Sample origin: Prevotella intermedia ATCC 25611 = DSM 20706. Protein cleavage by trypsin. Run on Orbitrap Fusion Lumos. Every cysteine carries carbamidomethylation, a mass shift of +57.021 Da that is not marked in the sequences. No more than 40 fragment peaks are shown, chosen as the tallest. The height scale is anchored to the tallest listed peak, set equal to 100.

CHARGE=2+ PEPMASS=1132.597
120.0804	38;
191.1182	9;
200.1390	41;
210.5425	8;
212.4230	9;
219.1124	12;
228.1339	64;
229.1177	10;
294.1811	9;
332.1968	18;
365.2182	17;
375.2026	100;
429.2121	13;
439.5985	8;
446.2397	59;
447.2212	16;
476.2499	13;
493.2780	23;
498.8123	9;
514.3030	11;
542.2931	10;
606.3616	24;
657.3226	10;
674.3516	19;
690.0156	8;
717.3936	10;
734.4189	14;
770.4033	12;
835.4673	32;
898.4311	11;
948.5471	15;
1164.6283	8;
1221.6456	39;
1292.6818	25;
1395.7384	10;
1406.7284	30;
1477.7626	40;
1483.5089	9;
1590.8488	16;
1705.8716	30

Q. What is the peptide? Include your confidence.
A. NLFAIDIANAGTDITQLQAFK, 99%

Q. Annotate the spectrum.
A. 120.08 is immonium F; 191.12 is internal-FA-CO; 200.14 is a2; 219.11 is internal-FA; 228.13 is b2; 229.12 is internal-ID; 294.18 is y2; 332.20 is internal-LFA; 365.22 is y3; 375.20 is b3; 429.21 is b4-NH3; 446.24 is b4; 447.22 is internal-FAID; 476.25 is y4-NH3; 493.28 is y4; 542.29 is b5-NH3; 606.36 is y5; 657.32 is b6-NH3; 674.35 is b6; 717.39 is y6-NH3; 734.42 is y6; 770.40 is b7-NH3; 835.47 is y7; 948.55 is y8; 1164.63 is y10; 1221.65 is y11; 1292.68 is y12; 1406.73 is y13; 1477.76 is y14; 1590.85 is y15; 1705.87 is y16

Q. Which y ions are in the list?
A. y2, y3, y4, y5, y6, y7, y8, y10, y11, y12, y13, y14, y15 and y16.

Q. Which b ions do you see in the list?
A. b2, b3, b4 and b6.

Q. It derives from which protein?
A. Glycosyl transferase, group 1 family protein (PI172_0454, A0AAD1F6L5), residues 78 to 98 (shared; other genes: 12).